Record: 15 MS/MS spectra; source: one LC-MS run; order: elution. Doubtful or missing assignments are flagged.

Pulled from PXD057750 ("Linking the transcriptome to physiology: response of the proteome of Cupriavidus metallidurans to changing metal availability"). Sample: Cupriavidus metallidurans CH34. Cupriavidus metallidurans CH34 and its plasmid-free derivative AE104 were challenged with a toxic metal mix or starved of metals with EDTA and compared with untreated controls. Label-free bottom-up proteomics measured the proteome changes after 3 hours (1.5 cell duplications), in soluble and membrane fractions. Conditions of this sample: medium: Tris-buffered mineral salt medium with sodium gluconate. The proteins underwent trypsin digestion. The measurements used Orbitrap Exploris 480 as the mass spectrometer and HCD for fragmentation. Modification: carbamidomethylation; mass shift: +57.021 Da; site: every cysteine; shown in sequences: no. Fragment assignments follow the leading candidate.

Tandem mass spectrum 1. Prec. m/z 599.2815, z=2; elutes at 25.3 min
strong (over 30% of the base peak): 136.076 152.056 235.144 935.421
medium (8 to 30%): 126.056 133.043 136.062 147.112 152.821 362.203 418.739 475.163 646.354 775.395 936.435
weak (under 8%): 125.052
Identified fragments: y1 (147.112), y4 (362.203), y7 (646.354), y8 (775.395), y9 (935.421), a2 (235.144), internal CENA (475.163), C(cam) immonium (133.043), Y immonium (136.076)
Leading candidate: YVCENAVGSAK
Certainty: 0.95
Other possibilities: none found

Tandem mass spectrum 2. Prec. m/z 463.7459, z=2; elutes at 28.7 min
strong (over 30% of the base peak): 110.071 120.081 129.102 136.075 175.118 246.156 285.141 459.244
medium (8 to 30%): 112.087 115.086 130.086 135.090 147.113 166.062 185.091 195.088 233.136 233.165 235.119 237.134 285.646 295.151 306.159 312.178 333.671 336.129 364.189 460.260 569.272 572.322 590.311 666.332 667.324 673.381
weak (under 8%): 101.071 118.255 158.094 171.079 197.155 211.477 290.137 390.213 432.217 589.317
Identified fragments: y1 (175.118), y2 (246.156), y4 (432.217), y5 (569.272), y5^2 (285.141), y6 (666.332), y6^2 (333.671), y1-NH3 (158.094), a2 (233.165), internal PH (235.119), H immonium (110.071), R-NH3 immonium (112.087), F immonium (120.081)
Leading candidate: LFPHADAR
Certainty: 0.70
Other possibilities: none of these (0.30)

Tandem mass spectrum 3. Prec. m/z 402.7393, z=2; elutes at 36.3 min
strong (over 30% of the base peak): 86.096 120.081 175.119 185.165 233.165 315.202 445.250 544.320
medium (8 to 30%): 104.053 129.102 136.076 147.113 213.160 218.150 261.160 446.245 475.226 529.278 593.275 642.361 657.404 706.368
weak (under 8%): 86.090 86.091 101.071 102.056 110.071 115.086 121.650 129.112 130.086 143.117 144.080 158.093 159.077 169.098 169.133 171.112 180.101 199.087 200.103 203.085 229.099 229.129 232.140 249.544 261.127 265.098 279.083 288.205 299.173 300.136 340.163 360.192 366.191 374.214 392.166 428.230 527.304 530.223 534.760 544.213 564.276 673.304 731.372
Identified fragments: y1 (175.119), y3 (374.214), y4 (445.250), y5 (544.320), y6 (657.404), b2 (261.160), y1-NH3 (158.093), y2-NH3 (229.129), a2 (233.165), internal VA-CO (143.117), internal VA (171.112), internal AQ (200.103), internal VAQ (299.173), L/I immonium (86.096), Q immonium (101.071), F immonium (120.081), R immonium (129.112)
Leading candidate: FIVAQAR
Certainty: 0.85
Other possibilities: none of these (0.15)
Likely co-fragmented peptide: VLM[+15.9949]MPAK, 2+, precursor 403.22. Ions: y1 (147.113), b2 (213.160), y2 (218.150), y3 (315.202), b3 (360.192), y4 (446.245), y5 (593.275)

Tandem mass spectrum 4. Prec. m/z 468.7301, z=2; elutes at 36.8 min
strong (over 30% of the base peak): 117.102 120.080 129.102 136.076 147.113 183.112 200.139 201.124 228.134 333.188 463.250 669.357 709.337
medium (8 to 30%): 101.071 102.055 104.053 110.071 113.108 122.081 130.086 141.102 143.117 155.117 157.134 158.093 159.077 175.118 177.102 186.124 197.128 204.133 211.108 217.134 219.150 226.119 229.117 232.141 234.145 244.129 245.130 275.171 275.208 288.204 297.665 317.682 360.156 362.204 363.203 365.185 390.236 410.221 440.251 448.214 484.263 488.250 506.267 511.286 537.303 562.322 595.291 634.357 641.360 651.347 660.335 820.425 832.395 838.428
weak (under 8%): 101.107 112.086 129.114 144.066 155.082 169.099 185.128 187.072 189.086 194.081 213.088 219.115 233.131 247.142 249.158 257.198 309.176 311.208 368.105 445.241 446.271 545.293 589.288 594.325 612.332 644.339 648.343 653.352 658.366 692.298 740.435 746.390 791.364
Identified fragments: y1 (175.118), y2 (232.141), y3 (333.188), y4 (448.214), b2 (228.134), y1-NH3 (158.093), y6-NH3 (692.298), b2-NH3 (211.108), a2 (200.139), R-NH3 immonium (112.086), F immonium (120.080), R immonium (129.114)
Leading candidate: NINFDTGR
Certainty: 0.95
Other possibilities: none found
Likely co-fragmented peptide: VQFVTSAGK, 2+, precursor 468.76. Ions: y1 (147.113), y2 (204.133), y3 (275.171), y4 (362.204), y5 (463.250), y6 (562.322)

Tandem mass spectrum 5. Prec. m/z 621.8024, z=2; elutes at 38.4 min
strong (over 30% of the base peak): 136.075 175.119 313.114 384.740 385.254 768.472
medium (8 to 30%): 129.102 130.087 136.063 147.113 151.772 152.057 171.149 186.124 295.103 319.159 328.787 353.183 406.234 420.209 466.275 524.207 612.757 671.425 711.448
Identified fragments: y1 (147.113), y3 (319.159), y4 (420.209), b3 (353.183), y1-H2O (129.102), y1-NH3 (130.087), y2-H2O (186.124)
Leading candidate: [-17.0265]-QLQENVQTDGK
Certainty: 0.80
Other possibilities: none of these (0.20)

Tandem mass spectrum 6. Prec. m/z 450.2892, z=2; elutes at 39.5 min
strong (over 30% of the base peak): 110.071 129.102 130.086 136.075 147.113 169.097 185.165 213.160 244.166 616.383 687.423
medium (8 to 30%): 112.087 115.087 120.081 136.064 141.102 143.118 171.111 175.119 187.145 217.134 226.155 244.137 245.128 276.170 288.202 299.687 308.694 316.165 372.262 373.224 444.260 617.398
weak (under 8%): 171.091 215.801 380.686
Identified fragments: y1 (147.113), y2 (244.166), y3 (372.262), y5 (616.383), y5^2 (308.694), y6 (687.423), b2 (213.160), y1-H2O (129.102), y1-NH3 (130.086), y2-H2O (226.155), a2 (185.165), internal AP-CO (141.102), internal AP (169.097), internal PF-CO (217.134), internal PF (245.128), internal FK (276.170), internal APF (316.165), internal PFK (373.224), internal APFK (444.260), F immonium (120.081)
Leading candidate: LVAPFKPK
Certainty: 0.85
Other possibilities: none of these (0.15)

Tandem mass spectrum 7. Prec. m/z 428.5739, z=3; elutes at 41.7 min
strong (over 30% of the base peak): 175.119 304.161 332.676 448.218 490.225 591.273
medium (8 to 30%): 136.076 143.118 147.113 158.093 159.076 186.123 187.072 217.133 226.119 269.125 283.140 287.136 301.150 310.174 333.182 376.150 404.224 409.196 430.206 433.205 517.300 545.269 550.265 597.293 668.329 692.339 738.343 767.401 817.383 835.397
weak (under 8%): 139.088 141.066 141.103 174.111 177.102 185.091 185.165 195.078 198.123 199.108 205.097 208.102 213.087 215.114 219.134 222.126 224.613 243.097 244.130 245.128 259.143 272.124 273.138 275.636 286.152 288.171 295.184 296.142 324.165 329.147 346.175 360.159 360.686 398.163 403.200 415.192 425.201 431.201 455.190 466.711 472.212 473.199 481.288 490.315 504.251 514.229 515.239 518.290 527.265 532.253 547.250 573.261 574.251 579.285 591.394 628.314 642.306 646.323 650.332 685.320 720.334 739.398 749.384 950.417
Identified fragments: y1 (175.119), y3 (333.182), y4 (404.224), y5 (517.300), b5 (597.293), b6 (668.329), b7 (767.401), y1-NH3 (158.093), y2-NH3 (215.114), b5-H2O (579.285), b6-H2O (650.332), b7-H2O (749.384), a7 (739.398)
Leading candidate: EVRPDAVIATGR
Certainty: 0.75
Other possibilities: none of these (0.25)

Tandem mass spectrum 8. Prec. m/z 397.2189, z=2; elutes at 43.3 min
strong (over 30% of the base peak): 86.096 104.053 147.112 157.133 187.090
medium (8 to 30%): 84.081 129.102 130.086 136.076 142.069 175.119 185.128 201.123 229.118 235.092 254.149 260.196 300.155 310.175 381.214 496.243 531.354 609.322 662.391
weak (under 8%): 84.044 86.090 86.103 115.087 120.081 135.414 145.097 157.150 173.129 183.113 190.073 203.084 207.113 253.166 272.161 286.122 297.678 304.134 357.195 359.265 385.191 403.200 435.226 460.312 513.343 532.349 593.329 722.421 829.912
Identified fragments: y1 (147.112), y2 (260.196), y3 (359.265), y4 (460.312), y5 (531.354), y6 (662.391), y1-H2O (129.102), y1-NH3 (130.086), y5-H2O (513.343), a2 (235.092), internal ATV-H2O (254.149), internal ATV (272.161), internal MAT-H2O (286.122), internal MAT (304.134), internal MATV (403.200), K-NH3 immonium (84.081), L/I immonium (86.096), M immonium (104.053)
Leading candidate: MMATVLK
Certainty: 0.98
Other possibilities: none found

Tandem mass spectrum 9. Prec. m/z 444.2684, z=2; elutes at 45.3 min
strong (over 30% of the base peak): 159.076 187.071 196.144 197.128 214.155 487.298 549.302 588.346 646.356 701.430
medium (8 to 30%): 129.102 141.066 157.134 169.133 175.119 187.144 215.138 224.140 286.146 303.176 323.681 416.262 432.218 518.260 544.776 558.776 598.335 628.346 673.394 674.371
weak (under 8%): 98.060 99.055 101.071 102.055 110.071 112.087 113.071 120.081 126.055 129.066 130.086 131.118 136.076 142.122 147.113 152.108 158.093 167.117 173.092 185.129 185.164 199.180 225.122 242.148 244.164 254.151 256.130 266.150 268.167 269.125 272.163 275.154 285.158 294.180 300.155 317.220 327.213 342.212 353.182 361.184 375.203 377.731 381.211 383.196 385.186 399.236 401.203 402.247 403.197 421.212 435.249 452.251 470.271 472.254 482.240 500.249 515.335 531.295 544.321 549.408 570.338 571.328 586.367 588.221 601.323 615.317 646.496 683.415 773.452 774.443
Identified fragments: y1 (175.119), y4 (402.247), y5 (515.335), y6 (586.367), y7 (673.394), y8 (774.443), b2 (215.138), y1-NH3 (158.093), y3-H2O (327.213), b2-H2O (197.128), a2 (187.144), R-NH3 immonium (112.087)
Leading candidate: LTSAIGIGR
Certainty: 0.75
Other possibilities: none of these (0.25)
Likely co-fragmented peptide: QLPPASFK, 2+, precursor 444.25. Ions: y1 (147.113), b2 (242.148), y2 (294.180), y3 (381.211), y4 (452.251), y5 (549.302), y6 (646.356)

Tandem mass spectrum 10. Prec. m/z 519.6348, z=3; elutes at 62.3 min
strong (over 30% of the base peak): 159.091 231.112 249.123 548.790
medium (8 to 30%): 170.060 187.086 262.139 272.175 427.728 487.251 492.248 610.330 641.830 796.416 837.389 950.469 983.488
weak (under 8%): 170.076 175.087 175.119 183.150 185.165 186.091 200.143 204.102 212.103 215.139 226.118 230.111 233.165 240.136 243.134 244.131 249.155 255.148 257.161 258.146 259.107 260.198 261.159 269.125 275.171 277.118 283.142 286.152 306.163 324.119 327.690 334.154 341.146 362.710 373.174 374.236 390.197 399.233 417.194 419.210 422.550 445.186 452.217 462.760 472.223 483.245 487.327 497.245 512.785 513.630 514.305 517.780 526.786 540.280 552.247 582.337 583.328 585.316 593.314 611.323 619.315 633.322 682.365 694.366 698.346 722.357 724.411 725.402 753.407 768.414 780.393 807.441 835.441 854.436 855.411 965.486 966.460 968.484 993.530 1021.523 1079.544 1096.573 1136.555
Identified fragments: none
Leading candidate: no confident match
Several fragments fit a peptide of similar m/z: EFWIERPNPQDK, 3+, precursor 520.26. Ions: y2 (262.139), b2 (277.118), y3 (390.197), y4 (487.251), y6 (698.346), y8 (983.488), y9 (1096.573)

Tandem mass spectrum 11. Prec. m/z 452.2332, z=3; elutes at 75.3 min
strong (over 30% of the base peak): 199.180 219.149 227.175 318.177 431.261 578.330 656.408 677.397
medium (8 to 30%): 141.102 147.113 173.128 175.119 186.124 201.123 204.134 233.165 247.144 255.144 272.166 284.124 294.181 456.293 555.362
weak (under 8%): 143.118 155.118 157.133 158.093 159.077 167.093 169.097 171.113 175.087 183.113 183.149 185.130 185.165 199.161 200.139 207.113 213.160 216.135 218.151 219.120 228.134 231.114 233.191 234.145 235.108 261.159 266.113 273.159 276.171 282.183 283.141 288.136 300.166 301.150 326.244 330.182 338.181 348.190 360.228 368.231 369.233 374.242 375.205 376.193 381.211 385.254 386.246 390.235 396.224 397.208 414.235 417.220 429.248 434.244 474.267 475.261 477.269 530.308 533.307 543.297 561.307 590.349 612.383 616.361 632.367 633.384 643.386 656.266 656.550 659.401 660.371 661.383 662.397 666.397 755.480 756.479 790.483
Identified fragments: y1 (147.113), y2 (234.145), y4 (390.235), y5 (477.269), y6 (590.349), y7 (661.383), b2 (159.077), y2-H2O (216.135), y7-H2O (643.386)
Leading candidate: SASDVYAALSGVSK
Certainty: 0.50
Other possibilities: none of these (0.50)
Likely co-fragmented peptide: FVTVALPR, 2+, precursor 451.78. Ions: y1 (175.119), b2 (247.144), b3 (348.190), y3 (385.254), y4 (456.293), y5 (555.362), y6 (656.408), y7 (755.480)

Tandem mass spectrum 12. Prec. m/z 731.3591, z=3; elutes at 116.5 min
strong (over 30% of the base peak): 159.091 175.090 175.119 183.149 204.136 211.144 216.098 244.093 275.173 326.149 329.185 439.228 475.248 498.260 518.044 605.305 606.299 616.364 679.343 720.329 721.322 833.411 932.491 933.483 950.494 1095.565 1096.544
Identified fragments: none
Leading candidate: unidentified

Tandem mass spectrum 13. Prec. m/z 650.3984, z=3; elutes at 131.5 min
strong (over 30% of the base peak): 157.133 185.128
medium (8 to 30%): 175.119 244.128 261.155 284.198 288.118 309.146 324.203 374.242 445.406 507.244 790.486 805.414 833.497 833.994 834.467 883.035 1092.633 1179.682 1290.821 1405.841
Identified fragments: y2 (261.155), y3 (374.242), y15^2 (833.497), y16^2 (883.035), b2 (185.128), b3 (284.198), y2-NH3 (244.128), y11-NH3 (1290.821), a2 (157.133), internal SAE (288.118), y15^2+i (833.994)
Leading candidate: ALVSAEALEIRPLVILNK
Certainty: 0.60
Other possibilities: none of these (0.40)

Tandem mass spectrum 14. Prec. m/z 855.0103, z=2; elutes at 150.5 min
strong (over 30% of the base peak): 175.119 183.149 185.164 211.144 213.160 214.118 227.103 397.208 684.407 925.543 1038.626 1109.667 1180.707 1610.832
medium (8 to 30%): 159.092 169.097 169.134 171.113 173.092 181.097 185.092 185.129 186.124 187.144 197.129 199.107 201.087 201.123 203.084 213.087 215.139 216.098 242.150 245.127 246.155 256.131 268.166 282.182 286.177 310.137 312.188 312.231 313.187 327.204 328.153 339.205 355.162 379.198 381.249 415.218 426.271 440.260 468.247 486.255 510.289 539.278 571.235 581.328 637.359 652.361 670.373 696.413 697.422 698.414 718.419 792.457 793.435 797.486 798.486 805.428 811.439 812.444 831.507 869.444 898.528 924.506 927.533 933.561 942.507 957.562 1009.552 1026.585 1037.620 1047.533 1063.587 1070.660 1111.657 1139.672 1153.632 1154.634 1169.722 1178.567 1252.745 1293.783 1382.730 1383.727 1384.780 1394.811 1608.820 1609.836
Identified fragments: none
Leading candidate: none found

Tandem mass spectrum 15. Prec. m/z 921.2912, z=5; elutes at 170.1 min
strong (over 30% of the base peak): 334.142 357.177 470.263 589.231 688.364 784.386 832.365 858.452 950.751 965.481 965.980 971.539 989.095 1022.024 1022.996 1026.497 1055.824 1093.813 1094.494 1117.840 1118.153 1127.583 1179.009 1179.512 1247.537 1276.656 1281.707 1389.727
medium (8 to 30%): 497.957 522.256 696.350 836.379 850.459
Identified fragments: none
Leading candidate: no reliable match